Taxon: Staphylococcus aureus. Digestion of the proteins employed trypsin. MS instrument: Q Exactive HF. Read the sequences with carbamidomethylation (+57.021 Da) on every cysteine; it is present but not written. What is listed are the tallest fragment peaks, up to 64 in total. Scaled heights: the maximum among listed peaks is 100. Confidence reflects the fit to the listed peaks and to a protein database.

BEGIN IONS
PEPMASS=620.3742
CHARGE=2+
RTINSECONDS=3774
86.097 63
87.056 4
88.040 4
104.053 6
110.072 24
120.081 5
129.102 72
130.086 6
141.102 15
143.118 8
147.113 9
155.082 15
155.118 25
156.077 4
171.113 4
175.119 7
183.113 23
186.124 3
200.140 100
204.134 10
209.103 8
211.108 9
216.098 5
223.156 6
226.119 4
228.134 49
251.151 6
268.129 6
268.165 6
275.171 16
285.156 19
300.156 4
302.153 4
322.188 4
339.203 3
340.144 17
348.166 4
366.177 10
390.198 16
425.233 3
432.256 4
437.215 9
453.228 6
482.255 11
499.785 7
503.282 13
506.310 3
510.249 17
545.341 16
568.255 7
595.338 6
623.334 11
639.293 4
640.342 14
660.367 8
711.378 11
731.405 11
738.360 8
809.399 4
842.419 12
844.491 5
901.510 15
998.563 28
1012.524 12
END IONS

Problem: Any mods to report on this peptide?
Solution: Nope.

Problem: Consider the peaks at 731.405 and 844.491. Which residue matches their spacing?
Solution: Observed difference: 113.086. Matching residue: leucine or isoleucine (L/I). Residue mass: 113.084.

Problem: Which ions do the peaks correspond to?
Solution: 86.097 immonium L/I, 88.040 immonium D, 175.119 y1, 339.203 b7-H2O(2+), 432.256 y4, 499.785 y10(2+), 545.341 y5, 660.367 y6, 731.405 y7, 844.491 y8, 901.510 y9, 998.563 y10

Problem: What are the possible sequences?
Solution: IKPGLADLAVSR - 0.99

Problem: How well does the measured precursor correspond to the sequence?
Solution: Referenced to the computed m/z of 620.3746, the error is -0.7 ppm.